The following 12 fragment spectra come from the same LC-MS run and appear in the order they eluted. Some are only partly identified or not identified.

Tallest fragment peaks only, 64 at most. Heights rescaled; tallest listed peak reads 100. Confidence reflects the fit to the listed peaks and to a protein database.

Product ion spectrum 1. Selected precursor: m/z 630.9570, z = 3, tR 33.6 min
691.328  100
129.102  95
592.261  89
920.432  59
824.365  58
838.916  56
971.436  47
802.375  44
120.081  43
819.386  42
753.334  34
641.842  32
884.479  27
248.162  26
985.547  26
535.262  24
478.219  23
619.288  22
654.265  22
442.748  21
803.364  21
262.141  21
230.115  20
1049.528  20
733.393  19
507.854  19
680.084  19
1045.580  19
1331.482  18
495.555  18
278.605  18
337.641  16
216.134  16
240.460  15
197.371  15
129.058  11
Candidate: KTC[+119.0041]TTVAFTQVNSEDK - highly likely, 85%
Explained peaks:
| m/z | ion |
|---|---|
| 262.141 | y2 |
| 478.219 | y4 |
| 592.261 | y5 |
| 691.328 | y6 |
| 819.386 | y7 |
| 920.432 | y8 |
| 654.265 | b5 |
| 753.334 | b6 |
| 824.365 | b7 |
| 971.436 | b8 |
| 129.102 | y1-H2O |
| 230.115 | internal TQ |
| 120.081 | Imm-F |

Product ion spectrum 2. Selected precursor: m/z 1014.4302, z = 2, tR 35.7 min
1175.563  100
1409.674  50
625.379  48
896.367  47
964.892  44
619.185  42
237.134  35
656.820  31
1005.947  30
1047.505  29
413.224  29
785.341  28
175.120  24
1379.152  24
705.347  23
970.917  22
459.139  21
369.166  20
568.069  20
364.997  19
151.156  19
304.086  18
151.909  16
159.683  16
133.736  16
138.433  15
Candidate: VHC[+119.0041]C[+57.0215]PHGAFC[+57.0215]DLVHTR - highly likely, 90%
Explained peaks:
| m/z | ion |
|---|---|
| 175.120 | y1 |
| 413.224 | y3 |
| 625.379 | y5 |
| 1047.505 | y8 |
| 1175.563 | y10 |
| 656.820 | y11++ |
| 1409.674 | y12 |
| 705.347 | y12++ |
| 785.341 | y13++ |
| 896.367 | y14++ |
| 964.892 | y15++ |
| 237.134 | b2 |
| 459.139 | b3 |
| 619.185 | b4 |

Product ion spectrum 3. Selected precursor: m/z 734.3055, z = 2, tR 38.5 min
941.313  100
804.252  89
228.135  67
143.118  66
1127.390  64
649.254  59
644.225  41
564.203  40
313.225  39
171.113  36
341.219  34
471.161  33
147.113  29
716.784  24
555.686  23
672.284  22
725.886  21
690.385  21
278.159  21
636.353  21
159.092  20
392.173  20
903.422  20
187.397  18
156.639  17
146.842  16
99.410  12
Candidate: AVGIWHC[+57.0215]GSC[+119.0041]MK - highly likely, 85%
Explained peaks:
| m/z | ion |
|---|---|
| 147.113 | y1 |
| 278.159 | y2 |
| 644.225 | y5 |
| 804.252 | y6 |
| 941.313 | y7 |
| 471.161 | y7++ |
| 1127.390 | y8 |
| 564.203 | y8++ |
| 649.254 | y10++ |
| 171.113 | b2 |
| 228.135 | b3 |
| 341.219 | b4 |
| 555.686 | y8-NH3++ |
| 143.118 | a2 |
| 313.225 | a4 |
| 159.092 | Imm-W |

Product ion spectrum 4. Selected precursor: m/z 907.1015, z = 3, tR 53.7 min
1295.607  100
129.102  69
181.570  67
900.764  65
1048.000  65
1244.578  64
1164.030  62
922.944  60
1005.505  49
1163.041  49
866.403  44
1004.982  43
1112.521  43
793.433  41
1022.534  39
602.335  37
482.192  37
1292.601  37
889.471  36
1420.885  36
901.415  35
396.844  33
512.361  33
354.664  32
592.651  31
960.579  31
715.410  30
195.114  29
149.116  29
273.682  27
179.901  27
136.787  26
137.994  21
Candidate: KTYTESYIARPDGDC[+57.0215]ASSLNGGNIK at M+2 - highly likely, 90%
Explained peaks:
| m/z | ion |
|---|---|
| 602.335 | y6 |
| 715.410 | y7 |
| 889.471 | y9 |
| 1292.601 | y13 |
| 866.403 | y17++ |
| 922.944 | y18++ |
| 1048.000 | y20++ |
| 1112.521 | y21++ |
| 1163.041 | y22++ |
| 1244.578 | y23++ |
| 129.102 | y1-H2O |
| 1164.030 | b22-NH3++ |
| 900.764 | precursor-NH3+++ |

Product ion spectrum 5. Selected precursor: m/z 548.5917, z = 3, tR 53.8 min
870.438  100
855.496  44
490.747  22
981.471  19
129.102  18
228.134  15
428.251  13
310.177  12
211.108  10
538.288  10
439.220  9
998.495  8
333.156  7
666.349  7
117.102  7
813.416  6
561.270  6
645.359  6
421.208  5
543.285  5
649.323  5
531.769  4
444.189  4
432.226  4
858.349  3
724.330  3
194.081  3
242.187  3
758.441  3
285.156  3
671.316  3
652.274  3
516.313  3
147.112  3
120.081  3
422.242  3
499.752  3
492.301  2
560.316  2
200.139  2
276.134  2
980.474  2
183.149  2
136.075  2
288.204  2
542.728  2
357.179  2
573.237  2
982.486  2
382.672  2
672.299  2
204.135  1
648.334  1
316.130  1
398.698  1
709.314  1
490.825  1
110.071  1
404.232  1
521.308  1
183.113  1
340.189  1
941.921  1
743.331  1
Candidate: KVFANPEDC[+119.0041]VAFGK - about even, 40%
Explained peaks:
| m/z | ion |
|---|---|
| 147.112 | y1 |
| 204.135 | y2 |
| 422.242 | y4 |
| 521.308 | y5 |
| 743.331 | y6 |
| 858.349 | y7 |
| 542.728 | y9++ |
| 560.316 | b5 |
| 129.102 | y1-H2O |
| 404.232 | y4-H2O |
| 543.285 | b5-NH3 |
| 120.081 | Imm-F |

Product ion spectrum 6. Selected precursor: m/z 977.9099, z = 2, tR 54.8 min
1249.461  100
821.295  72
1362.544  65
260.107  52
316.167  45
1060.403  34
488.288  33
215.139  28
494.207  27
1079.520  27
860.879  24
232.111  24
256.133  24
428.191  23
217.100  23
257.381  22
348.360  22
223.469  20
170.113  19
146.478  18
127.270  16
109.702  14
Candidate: FSVC[+57.0215]VLGDQQHC[+119.0041]DEAK - less likely, 35%
Explained peaks:
| m/z | ion |
|---|---|
| 821.295 | y6 |
| 1249.461 | y10 |
| 1362.544 | y11 |
| 494.207 | b4 |
| 1060.403 | y8-NH3 |
| 217.100 | b2-H2O |
| 316.167 | b3-H2O |
| 232.111 | internal VC[+57.0215]-CO |
| 260.107 | internal VC[+57.0215] |

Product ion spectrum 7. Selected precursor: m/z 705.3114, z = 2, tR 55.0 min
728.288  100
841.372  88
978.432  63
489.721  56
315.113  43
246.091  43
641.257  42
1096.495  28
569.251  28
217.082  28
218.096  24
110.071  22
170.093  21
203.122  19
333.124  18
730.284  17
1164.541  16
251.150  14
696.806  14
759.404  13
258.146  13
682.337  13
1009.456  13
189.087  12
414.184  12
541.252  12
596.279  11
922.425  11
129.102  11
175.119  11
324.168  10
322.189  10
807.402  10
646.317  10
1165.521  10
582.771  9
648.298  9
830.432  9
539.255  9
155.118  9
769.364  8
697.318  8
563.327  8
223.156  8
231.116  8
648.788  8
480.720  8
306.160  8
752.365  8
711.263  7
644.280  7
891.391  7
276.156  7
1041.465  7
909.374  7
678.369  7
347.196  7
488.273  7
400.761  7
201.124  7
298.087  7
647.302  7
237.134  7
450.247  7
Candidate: NMSVHLSPC[+119.0041]FR - highly likely, 90%
Explained peaks:
| m/z | ion |
|---|---|
| 175.119 | y1 |
| 322.189 | y2 |
| 641.257 | y4 |
| 728.288 | y5 |
| 841.372 | y6 |
| 978.432 | y7 |
| 489.721 | y7++ |
| 539.255 | y8++ |
| 1164.541 | y9 |
| 582.771 | y9++ |
| 246.091 | b2 |
| 333.124 | b3 |
| 569.251 | b5 |
| 682.337 | b6 |
| 769.364 | b7 |
| 711.263 | y5-NH3 |
| 315.113 | b3-H2O |
| 414.184 | b4-H2O |
| 218.096 | a2 |
| 696.806 | precursor-NH3++ |
| 201.124 | internal LS |
| 223.156 | internal HL-CO |
| 237.134 | internal VH |
| 251.150 | internal HL |
| 306.160 | internal SVH-H2O |
| 324.168 | internal SVH |
| 110.071 | Imm-H |

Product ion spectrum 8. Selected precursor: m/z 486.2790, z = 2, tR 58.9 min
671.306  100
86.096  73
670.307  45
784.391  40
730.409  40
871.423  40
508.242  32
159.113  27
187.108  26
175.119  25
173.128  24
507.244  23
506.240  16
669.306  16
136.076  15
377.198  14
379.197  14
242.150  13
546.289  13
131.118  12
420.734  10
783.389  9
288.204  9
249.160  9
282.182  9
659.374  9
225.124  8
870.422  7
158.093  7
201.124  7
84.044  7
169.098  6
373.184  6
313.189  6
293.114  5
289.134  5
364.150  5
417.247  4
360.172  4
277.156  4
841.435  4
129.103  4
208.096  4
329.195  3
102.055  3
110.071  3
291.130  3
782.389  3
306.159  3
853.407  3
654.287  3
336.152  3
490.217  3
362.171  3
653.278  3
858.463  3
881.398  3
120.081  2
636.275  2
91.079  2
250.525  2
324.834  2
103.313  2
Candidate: LQALEELR - almost certain, 99%
Explained peaks:
| m/z | ion |
|---|---|
| 175.119 | y1 |
| 288.204 | y2 |
| 417.247 | y3 |
| 546.289 | y4 |
| 659.374 | y5 |
| 730.409 | y6 |
| 858.463 | y7 |
| 242.150 | b2 |
| 313.189 | b3 |
| 158.093 | y1-NH3 |
| 841.435 | y7-NH3 |
| 420.734 | y7-H2O++ |
| 225.124 | b2-NH3 |
| 84.044 | Imm-E-H2O |
| 86.096 | Imm-L/I |
| 102.055 | Imm-E |

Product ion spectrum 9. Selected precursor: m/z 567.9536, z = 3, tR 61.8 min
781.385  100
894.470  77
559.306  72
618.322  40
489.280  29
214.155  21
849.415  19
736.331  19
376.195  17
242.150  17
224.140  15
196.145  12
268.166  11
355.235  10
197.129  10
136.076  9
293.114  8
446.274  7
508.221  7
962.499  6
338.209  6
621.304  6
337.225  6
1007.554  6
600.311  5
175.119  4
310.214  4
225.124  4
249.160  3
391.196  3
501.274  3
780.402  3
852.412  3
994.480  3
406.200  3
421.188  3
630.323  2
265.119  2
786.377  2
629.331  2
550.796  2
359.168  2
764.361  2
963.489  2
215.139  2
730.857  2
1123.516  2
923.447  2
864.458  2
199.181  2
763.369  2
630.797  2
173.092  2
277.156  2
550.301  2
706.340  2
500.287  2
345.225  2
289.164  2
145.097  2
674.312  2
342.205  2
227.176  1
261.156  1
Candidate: LQISHEAAAC[+119.0041]ITGLR - highly likely, 90%
Explained peaks:
| m/z | ion |
|---|---|
| 175.119 | y1 |
| 345.225 | y3 |
| 446.274 | y4 |
| 852.412 | y7 |
| 923.447 | y8 |
| 994.480 | y9 |
| 1123.516 | y10 |
| 630.797 | y11++ |
| 674.312 | y12++ |
| 730.857 | y13++ |
| 242.150 | b2 |
| 355.235 | b3 |
| 763.369 | y6-H2O |
| 786.377 | y14-NH3++ |
| 224.140 | b2-H2O |
| 225.124 | b2-NH3 |
| 337.225 | b3-H2O |
| 338.209 | b3-NH3 |
| 214.155 | a2 |

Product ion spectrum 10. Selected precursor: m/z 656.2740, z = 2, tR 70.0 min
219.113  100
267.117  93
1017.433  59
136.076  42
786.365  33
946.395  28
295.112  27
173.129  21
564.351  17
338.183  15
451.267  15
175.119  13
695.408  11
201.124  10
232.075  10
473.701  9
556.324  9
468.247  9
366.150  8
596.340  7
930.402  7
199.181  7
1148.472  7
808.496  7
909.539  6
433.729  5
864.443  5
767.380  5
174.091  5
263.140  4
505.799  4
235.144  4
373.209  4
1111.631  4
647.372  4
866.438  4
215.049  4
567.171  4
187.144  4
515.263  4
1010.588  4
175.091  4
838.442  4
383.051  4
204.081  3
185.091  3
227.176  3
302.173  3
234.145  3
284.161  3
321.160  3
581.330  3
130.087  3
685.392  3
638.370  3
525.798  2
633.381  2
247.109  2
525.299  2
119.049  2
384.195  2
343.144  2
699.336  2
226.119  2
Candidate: YMAC[+57.0215]C[+119.0041]LLYR - highly likely, 90%
Explained peaks:
| m/z | ion |
|---|---|
| 175.119 | y1 |
| 338.183 | y2 |
| 451.267 | y3 |
| 564.351 | y4 |
| 786.365 | y5 |
| 946.395 | y6 |
| 473.701 | y6++ |
| 1017.433 | y7 |
| 1148.472 | y8 |
| 295.112 | b2 |
| 366.150 | b3 |
| 321.160 | y2-NH3 |
| 267.117 | a2 |
| 199.181 | internal LL-CO |
| 204.081 | internal AC[+57.0215]-CO |
| 227.176 | internal LL |
| 232.075 | internal AC[+57.0215] |
| 383.051 | internal C[+57.0215]C[+119.0041] |
| 567.171 | internal AC[+57.0215]C[+119.0041]L |
| 136.076 | Imm-Y |

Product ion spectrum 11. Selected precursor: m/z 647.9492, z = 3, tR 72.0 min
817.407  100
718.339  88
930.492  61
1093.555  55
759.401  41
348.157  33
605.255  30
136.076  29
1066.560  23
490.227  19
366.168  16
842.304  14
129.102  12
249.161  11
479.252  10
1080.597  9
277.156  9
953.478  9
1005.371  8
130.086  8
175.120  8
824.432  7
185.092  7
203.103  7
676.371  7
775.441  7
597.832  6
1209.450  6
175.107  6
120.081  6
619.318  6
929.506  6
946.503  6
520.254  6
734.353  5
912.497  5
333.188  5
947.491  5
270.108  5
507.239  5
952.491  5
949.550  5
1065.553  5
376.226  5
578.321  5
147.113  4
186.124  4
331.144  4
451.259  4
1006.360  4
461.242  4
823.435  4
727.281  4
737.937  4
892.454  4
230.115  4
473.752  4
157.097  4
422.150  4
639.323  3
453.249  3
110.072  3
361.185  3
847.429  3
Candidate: QITQVYGFYDEC[+119.0041]QTK - about even, 40%
Explained peaks:
| m/z | ion |
|---|---|
| 147.113 | y1 |
| 376.226 | y3 |
| 727.281 | y5 |
| 842.304 | y6 |
| 1005.371 | y7 |
| 1209.450 | y9 |
| 129.102 | y1-H2O |
| 130.086 | y1-NH3 |
| 453.249 | b4-H2O |
| 120.081 | Imm-F |
| 136.076 | Imm-Y |

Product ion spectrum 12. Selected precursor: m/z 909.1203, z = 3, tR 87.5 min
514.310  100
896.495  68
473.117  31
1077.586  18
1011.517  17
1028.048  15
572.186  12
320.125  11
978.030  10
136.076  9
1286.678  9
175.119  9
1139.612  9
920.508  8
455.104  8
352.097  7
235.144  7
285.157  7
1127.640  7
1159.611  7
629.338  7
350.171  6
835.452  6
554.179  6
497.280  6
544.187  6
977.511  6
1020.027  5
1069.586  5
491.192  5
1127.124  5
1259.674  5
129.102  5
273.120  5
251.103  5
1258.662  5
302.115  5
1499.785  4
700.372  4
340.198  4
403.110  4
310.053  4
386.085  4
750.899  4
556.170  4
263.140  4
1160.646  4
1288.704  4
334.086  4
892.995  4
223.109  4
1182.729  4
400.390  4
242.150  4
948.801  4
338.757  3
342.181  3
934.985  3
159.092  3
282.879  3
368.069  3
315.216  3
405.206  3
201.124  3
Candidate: C[+119.0041]SYVVTNGLGINVFKDPVADPNKR - highly likely, 85%
Explained peaks:
| m/z | ion |
|---|---|
| 175.119 | y1 |
| 514.310 | y4 |
| 629.338 | y5 |
| 700.372 | y6 |
| 896.495 | y8 |
| 1011.517 | y9 |
| 1139.612 | y10 |
| 1286.678 | y11 |
| 1499.785 | y13 |
| 835.452 | y15++ |
| 920.508 | y17++ |
| 977.511 | y18++ |
| 1028.048 | y19++ |
| 1077.586 | y20++ |
| 1127.124 | y21++ |
| 310.053 | b2 |
| 473.117 | b3 |
| 572.186 | b4 |
| 497.280 | y4-NH3 |
| 342.181 | y6-NH3++ |
| 455.104 | b3-H2O |
| 554.179 | b4-H2O |
| 544.187 | a4 |
| 201.124 | internal VT |
| 223.109 | internal SY-CO |
| 235.144 | internal YV-CO |
| 251.103 | internal SY |
| 263.140 | internal YV |
| 273.120 | internal TNG |
| 285.157 | internal NGL |
| 340.198 | internal PNK |
| 350.171 | internal SYV |
| 136.076 | Imm-Y |

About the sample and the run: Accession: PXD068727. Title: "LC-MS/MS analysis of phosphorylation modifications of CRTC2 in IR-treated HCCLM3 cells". The origin of the sample is Homo sapiens. The study sought interaction partners and phosphorylation sites of CRTC2 after DNA damage. The sample: strain: HCCLM3; material: cells; treatment: ionizing irradiation; extract: CRTC2 pull-down, tryptic digest. The digest was prepared with trypsin. Run on Orbitrap Eclipse, fragmented with HCD.